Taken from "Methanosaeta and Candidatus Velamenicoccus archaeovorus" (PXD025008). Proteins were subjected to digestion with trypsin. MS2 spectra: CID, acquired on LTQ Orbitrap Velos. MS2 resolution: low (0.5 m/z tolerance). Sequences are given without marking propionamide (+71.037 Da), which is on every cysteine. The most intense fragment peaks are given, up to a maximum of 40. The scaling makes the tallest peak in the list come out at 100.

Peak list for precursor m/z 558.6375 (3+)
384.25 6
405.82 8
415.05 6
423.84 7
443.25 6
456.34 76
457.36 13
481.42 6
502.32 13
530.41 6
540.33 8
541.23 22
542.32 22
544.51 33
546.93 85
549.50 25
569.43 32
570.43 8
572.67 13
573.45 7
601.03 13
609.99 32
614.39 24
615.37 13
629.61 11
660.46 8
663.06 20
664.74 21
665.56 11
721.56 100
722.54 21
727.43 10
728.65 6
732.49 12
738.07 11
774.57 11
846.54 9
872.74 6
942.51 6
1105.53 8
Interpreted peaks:
- y4+, 456.34
- y5+ +I, 569.43
- y6+ +Y, 732.49
- y7+ +N, 846.54
- y7++, 423.84
- y13++, 738.07
- b9+, 942.51
- b10+ +Y, 1105.53
- b11++ +I, 609.99
- y10-H2O++, 549.50
- b4-NH3+, 443.25
- b5-H2O+, 541.23
- b8-H2O++, 405.82
- b10-H2O++, 544.51
- b11-H2O++, 601.03
- y4+ isotope, 457.36
- y5+ isotope, 570.43
Proposed sequence: QAPYVPTANYIPAIR, fairly confident
Mods: none
Intensity explained: 42%
Bonds covered: 5 of 14
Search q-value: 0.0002
Order taken from the database: Q1-A2, P3-A8, P12-R15